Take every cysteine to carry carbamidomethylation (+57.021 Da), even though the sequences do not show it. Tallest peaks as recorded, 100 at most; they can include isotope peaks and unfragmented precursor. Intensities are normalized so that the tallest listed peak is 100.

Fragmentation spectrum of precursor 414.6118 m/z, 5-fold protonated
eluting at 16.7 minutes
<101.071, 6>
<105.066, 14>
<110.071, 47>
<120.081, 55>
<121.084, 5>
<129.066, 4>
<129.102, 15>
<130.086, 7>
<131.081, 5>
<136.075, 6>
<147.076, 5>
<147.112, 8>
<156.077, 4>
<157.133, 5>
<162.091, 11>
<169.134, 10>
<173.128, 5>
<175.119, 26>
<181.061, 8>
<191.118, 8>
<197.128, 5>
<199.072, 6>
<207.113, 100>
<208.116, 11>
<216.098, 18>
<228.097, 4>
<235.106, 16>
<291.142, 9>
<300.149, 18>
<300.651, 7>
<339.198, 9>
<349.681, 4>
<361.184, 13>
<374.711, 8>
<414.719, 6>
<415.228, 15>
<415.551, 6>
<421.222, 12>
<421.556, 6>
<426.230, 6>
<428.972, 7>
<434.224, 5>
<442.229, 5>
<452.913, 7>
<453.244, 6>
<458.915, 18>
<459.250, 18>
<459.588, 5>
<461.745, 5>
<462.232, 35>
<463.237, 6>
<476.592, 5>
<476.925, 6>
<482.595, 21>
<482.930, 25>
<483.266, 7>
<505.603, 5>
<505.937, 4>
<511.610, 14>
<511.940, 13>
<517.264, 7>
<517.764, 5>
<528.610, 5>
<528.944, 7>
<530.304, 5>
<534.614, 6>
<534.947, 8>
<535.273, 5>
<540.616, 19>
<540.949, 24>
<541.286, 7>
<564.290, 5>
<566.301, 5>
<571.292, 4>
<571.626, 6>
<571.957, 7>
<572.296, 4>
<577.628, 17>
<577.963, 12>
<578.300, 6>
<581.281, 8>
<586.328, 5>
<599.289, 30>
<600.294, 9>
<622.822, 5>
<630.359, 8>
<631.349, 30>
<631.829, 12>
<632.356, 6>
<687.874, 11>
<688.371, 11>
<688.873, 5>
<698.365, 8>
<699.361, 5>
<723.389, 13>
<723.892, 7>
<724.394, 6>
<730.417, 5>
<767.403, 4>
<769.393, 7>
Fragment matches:
mz,ion
175.119,y1 +R
361.184,y3 +AD
462.232,y4 +T
599.289,y5 +H
300.149,y5^2
698.365,y6 +V
349.681,y6^2
769.393,y7 +A
421.222,y11^3
687.874,y12^2 +L
458.915,y12^3
723.389,y13^2 +A
482.595,y13^3
511.610,y14^3 +S
540.616,y15^3 +S
235.106,b2 +SF
434.224,b12^3
581.281,y5-H2O
291.142,y5-H2O^2
622.822,y11-NH3^2
207.113,a2
216.098,internal-SQ
101.071,imm Q
110.071,imm H
120.081,imm F
121.084,imm F isotope
208.116,a2 isotope
300.651,y5^2 isotope
421.556,y11^3 isotope
459.250,y12^3 isotope
459.588,y12^3 2nd isotope
463.237,y4 isotope
482.930,y13^3 isotope
483.266,y13^3 2nd isotope
511.940,y14^3 isotope
540.949,y15^3 isotope
541.286,y15^3 2nd isotope
600.294,y5 isotope
688.371,y12^2 isotope
688.873,y12^2 2nd isotope
699.361,y6 isotope
723.892,y13^2 isotope
724.394,y13^2 2nd isotope
Sequences that fit:
- SFSQSSALARHQAVHTADR	high, 99%
Chemical formula: C86H137N31O29 | Cleavages seen: 12 of 18 | Neutral mass: 2068.023 Da | Order not fixed by the main ion series: S1-F2, S3-Q4, A9-Q12, A17-D18

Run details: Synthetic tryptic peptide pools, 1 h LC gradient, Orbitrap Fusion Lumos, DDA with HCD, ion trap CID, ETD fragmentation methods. Sample conditions: run type: standard; material: synthetic tryptic peptide pool. MS/MS fragmentation: HCD. These are synthetic peptides, not a digest.